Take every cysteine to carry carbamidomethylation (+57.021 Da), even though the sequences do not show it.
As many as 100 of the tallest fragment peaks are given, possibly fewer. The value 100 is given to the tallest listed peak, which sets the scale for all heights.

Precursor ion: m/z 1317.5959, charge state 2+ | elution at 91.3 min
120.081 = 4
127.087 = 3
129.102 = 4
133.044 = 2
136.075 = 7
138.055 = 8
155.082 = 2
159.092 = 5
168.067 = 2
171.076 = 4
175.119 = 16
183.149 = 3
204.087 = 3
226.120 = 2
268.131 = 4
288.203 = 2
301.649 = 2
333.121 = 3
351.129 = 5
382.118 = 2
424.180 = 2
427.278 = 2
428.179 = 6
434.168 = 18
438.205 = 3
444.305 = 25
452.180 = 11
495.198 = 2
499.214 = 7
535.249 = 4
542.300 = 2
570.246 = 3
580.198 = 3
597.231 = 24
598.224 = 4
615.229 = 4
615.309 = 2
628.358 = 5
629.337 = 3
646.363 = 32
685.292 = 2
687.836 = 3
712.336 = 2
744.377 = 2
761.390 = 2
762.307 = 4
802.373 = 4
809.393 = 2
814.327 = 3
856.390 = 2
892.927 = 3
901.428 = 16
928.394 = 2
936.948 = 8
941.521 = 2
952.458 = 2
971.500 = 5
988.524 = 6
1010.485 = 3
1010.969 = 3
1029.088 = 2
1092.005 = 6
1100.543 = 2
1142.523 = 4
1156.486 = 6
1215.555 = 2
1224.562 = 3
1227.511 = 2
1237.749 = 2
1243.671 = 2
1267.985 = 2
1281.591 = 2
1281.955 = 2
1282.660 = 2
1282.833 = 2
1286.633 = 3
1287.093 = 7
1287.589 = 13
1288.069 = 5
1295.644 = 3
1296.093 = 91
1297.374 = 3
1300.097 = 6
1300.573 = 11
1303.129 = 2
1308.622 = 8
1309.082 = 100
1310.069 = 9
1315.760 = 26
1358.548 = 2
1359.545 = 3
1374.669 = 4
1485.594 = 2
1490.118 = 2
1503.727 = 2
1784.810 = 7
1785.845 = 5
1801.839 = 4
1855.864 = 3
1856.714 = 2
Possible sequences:
  (+43.01)-GSYTYFAPSNEAWENLDSDIRR - 0.90
PTMs: carbamylation on the N-terminus; Precursor error: -0.4 ppm; Intensity explained: 55%; Bonds covered: 13 of 21; Protein match: Periostin (Postn, Q62009); Residues: 132-153; Neutral mass: 2633.177 Da
Peak identities: 120.08 [immonium F], 136.08 [immonium Y], 159.09 [immonium W], 175.12 [y1+], 333.12 [b3-H2O+], 351.13 [b3+], 424.18 [a4+], 427.28 [y3-NH3+], 428.18 [internal-YTY], 434.17 [b4-H2O+], 444.31 [y3+], 452.18 [b4+], 499.21 [internal-PSNEA], 542.30 [y4-NH3+], 597.23 [b5-H2O+], 615.23 [b5+], 628.36 [y5-H2O+], 629.34 [y5-NH3+], 646.36 [y5+], 685.29 [internal-PSNEAW], 687.84 [y11++], 744.38 [y6-NH3+], 761.39 [y6+], 762.31 [b6+], 809.39 [y13++], 892.93 [y15-NH3++], 901.43 [y15++], 936.95 [y16++], 971.50 [y8-NH3+], 988.52 [y8+], 1010.49 [y17++], 1092.01 [y18++], 1100.54 [y9-NH3+], 1142.52 [y19++], 1215.56 [y20-NH3++], 1286.63 [y10-NH3+], 1309.08 [precursor-NH3++], 1374.67 [y11+], 1503.73 [y12+], 1784.81 [y15-NH3+], 1801.84 [y15+], 1855.86 [y16-NH3+]

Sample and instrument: Sample: Mus musculus. Sample conditions: material: extracellular matrix deposited by neonatal dermal fibroblasts; genotype: Spag17 heterozygous; extract: decellularized matrix, urea solubilized, deglycosylated, Lys-C/trypsin digest. Proteins were cut into peptides with trypsin. MS used: LTQ Orbitrap Velos.